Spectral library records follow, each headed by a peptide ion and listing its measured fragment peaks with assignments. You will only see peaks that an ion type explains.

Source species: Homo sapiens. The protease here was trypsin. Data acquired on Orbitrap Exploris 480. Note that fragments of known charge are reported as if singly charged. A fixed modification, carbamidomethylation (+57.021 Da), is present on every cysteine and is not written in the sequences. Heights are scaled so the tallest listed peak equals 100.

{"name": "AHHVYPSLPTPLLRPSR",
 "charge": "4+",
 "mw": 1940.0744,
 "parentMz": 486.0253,
 "ms2": [[167.0824, 3, "int PS-H2O"], [171.1139, 3, "int PT-CO"], [173.1295, 24, "int SL-CO"], [175.1199, 4, "y1"], [185.0935, 3, "int PS"], [199.1086, 3, "int PT"], [201.1249, 9, "int SL"], [209.1045, 2, "b2"], [237.1353, 2, "int HV"], [346.1638, 5, "b3"], [453.2342, 2, "b8^2"], [528.2990, 4, "b14^3"], [580.3024, 7, "a5"], [608.2972, 14, "b5"], [610.3609, 36, "y11-NH3^2"], [705.3475, 3, "b6"], [774.3706, 13, "b7-H2O"], [792.3845, 9, "b7"], [821.5071, 4, "y7-NH3"], [838.5304, 19, "y7"], [877.4714, 2, "a8"], [887.4498, 2, "b8-H2O"], [905.4640, 2, "b8"], [939.5821, 6, "y8"], [1018.6212, 6, "y9-H2O"], [1036.6317, 100, "y9"], [1149.7178, 9, "y10"], [1236.7482, 13, "y11"], [1333.8033, 16, "y12"]]}
Assignment confidence: 99%

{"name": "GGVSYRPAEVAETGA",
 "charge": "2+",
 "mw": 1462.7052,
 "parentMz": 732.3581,
 "ms2": [[159.0775, 19, "int TG"], [171.1139, 4, "int VA"], [201.0881, 10, "int AE"], [203.1041, 3, "int ET-CO"], [213.0880, 5, "int ET-H2O"], [214.1198, 4, "b3"], [230.1150, 4, "y3-H2O"], [231.0974, 4, "int ET"], [248.1254, 35, "y3"], [284.1251, 5, "int AET-H2O"], [300.1544, 7, "int AEV"], [302.1371, 5, "int AET"], [359.1574, 6, "y4-H2O"], [377.1672, 4, "y4"], [397.2091, 3, "int PAEV"], [430.1931, 6, "y5-H2O"], [597.2885, 3, "int PAEVAE"], [620.3192, 14, "b6"], [678.8338, 3, "b14-H2O^2"], [788.4068, 5, "b8"], [844.4027, 4, "y9"], [917.4521, 50, "b9"], [999.4918, 4, "b10-NH3"], [1000.5120, 4, "y10"], [1016.5223, 72, "b10"], [1059.5630, 5, "a11"], [1087.5587, 84, "b11"], [1188.6106, 11, "a12"], [1216.6023, 100, "b12"], [1250.6018, 6, "y12"], [1299.6389, 7, "b13-H2O"], [1317.6543, 17, "b13"]]}
Assignment confidence: 99%

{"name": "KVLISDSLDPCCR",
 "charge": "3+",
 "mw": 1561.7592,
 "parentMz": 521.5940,
 "ms2": [[175.1200, 8, "y1"], [290.0999, 2, "int SDS"], [316.1520, 3, "int ISD"], [335.1502, 3, "y2"], [341.2571, 3, "b3"], [426.3473, 2, "a4"], [454.3409, 7, "b4"], [495.1809, 9, "y3"], [541.3794, 2, "b5"], [592.2352, 100, "y4"], [656.4056, 7, "b6"], [707.2610, 20, "y5"], [725.4257, 9, "b7-H2O"], [743.4341, 19, "b7"], [856.5234, 3, "b8"], [971.5464, 7, "b9"]]}
Assignment confidence: 99%

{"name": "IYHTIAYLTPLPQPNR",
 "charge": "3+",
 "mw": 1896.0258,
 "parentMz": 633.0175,
 "ms2": [[175.1199, 4, "y1"], [183.1502, 13, "int PL-CO"], [197.1295, 6, "int TI-H2O"], [211.1451, 7, "int PL"], [215.1400, 8, "int TI"], [226.1198, 5, "int PQ"], [386.2180, 10, "y3"], [611.3292, 100, "y5"], [628.3479, 5, "b5"], [699.3855, 16, "b6"], [724.4138, 8, "y6"], [821.4670, 72, "y7"], [844.4388, 6, "b7-H2O"], [862.4510, 29, "b7"], [922.5172, 10, "y8"], [975.5353, 16, "b8"], [1058.5730, 19, "b9-H2O"], [1076.5845, 13, "b9"]]}
Assignment confidence: 99%